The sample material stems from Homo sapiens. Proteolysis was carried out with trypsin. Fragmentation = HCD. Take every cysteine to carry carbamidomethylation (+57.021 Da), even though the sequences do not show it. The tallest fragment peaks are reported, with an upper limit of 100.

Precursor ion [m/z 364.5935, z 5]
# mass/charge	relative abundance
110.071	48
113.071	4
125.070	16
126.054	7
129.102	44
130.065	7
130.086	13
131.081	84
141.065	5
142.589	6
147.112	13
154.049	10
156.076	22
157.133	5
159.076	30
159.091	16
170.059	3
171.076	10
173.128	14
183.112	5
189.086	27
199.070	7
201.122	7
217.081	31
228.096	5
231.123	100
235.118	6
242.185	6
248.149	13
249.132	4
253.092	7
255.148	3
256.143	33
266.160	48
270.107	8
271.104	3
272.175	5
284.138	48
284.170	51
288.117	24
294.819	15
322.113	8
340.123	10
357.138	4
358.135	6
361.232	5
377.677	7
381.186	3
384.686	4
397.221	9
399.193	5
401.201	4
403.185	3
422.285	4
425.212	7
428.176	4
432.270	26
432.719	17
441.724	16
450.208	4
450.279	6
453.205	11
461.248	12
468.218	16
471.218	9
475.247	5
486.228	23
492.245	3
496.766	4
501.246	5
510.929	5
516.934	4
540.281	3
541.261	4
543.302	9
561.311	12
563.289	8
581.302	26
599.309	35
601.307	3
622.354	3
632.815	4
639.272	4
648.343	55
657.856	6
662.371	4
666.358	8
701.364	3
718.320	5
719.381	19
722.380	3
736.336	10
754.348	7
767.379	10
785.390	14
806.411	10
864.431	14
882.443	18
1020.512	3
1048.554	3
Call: ISASEALKHPWLSDHK
Confidence in the match: secure, 99%
Elemental formula: C82H127N23O24; Calculated mass: 1817.9424 Da; Precursor mass error: -6.2 ppm; Protein's organism: Homo sapiens; Order not shown by the fragments: I1-S2, A3-E5, A6-H9
Explained peaks: 147.112 = y1 | 284.170 = y2 | 142.589 = y2++ | 399.193 = y3 | 486.228 = y4 | 599.309 = y5 | 785.390 = y6 | 882.443 = y7 | 441.724 = y7++ | 294.819 = y7+++ | 666.358 = y11++ | 540.281 = y14+++ | 201.122 = b2 | 129.102 = y1-H2O | 130.086 = y1-NH3 | 266.160 = y2-H2O | 381.186 = y3-H2O | 468.218 = y4-H2O | 581.302 = y5-H2O | 767.379 = y6-H2O | 384.686 = y6-NH3++ | 864.431 = y7-H2O | 432.719 = y7-H2O++ | 501.246 = y8-H2O++ | 183.112 = b2-H2O | 541.261 = b6-H2O | 173.128 = a2 | 270.107 = internal ASE-H2O | 288.117 = internal ASE | 322.113 = internal SDH-H2O | 340.123 = internal SDH | 397.221 = internal PWL | 401.201 = internal SEAL | 450.279 = internal ALKH | 453.205 = internal LSDH | 736.336 = internal PWLSDH | 110.071 = H immonium | 159.091 = W immonium